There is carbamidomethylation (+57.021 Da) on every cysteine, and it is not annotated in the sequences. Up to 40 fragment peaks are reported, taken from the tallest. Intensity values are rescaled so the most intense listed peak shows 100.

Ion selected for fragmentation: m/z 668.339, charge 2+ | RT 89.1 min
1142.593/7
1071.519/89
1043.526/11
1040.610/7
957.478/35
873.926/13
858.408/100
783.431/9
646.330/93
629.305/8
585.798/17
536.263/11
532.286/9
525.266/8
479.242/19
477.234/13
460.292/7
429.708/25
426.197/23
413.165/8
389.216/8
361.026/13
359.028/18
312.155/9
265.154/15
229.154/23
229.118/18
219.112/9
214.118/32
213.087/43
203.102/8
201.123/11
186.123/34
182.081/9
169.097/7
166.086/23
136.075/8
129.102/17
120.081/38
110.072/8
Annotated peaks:
858.408	b7
646.330	b5
1071.519	b9
213.087	internal PD
120.081	imm F
957.478	b8
186.123	internal VN-CO
214.118	internal VN
429.708	b7²⁺
166.086	y1
426.197	internal NPDV
479.242	b8²⁺
229.118	internal DL
585.798	b10²⁺
265.154	y2
536.263	b9²⁺
1043.526	a9
201.123	internal DL-CO
312.155	internal PDV
532.286	b4
525.266	internal PDVNV
629.305	b5-NH3
Peptide candidates:
- FRDLNPDVNVF (almost certain)
PTMs: none
Formula: C61H90N16O18
Calculated monoisotopic mass: 1334.6619 Da
Matched intensity: 78%
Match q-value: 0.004
Protein match: V-type proton ATPase 116 kDa subunit a 1 (ATP6V0A1, Q93050)
Position in protein: 37-47
Observed mass: 1334.663 Da
Termini: one end was not made by the enzyme
Order taken from the database: F1-L4, P6-D7

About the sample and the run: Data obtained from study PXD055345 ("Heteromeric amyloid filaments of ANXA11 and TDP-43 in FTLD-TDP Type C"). Sample: Homo sapiens. Enzyme used for proteolysis: chymotrypsin. Fragmentation was carried out by HCD, with Q Exactive Plus as the instrument.